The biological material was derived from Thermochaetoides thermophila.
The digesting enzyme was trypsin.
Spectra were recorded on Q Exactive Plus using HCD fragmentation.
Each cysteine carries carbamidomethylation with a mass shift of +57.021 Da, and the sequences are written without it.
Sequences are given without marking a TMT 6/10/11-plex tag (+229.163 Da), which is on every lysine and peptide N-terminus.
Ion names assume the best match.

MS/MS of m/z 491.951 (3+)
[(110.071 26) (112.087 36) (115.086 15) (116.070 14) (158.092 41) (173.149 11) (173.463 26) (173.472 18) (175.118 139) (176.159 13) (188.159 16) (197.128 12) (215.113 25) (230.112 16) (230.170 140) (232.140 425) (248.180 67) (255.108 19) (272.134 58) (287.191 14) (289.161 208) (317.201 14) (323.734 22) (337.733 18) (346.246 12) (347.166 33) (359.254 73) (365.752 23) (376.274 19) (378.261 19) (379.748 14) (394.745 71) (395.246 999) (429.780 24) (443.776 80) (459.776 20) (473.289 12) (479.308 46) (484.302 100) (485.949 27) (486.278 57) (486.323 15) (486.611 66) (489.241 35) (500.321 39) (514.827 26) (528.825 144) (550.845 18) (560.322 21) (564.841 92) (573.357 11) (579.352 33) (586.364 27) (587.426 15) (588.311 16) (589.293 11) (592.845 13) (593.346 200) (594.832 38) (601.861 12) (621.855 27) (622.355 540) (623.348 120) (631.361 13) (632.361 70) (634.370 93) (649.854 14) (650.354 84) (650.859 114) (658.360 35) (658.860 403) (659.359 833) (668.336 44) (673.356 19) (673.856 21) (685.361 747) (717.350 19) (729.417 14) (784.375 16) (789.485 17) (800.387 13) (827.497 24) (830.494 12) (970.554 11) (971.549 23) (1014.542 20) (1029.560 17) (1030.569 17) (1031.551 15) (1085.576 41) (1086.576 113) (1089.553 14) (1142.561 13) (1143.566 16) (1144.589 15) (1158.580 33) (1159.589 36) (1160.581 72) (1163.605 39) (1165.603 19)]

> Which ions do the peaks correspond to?
112.09 = imm. R-NH3, 158.09 = y1-NH3, 175.12 = y1, 230.17 = cleaved tag, 272.13 = y2-NH3, 289.16 = y2, 317.20 = b1, 337.73 = b2++, 395.25 = b3++, 443.78 = b4++, 484.30 = b5-H2O++, 485.95 = prec-H2O+++, 486.28 = prec-NH3+++, 486.61 = prec-NH3+++ iso1, 489.24 = y4, 528.83 = b6++, 588.31 = y5, 593.35 = b7++, 668.34 = y6-NH3, 685.36 = y6, 789.49 = b3, 800.39 = y7

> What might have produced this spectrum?
SKDPVAENR
Probability: 0.99

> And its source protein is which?
Non-homologous end-joining factor 1 (CTHT_0074250, G0SI26, Chaetomium thermophilum), residues 489 to 497.

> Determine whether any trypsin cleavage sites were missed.
1 left uncut: after K2.

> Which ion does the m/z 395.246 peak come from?
The ion b3++ accounts for m/z 395.246: the first 3 residues (SKD), charge 2+.

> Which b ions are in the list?
b1, b2, b3, b4, b6 and b7.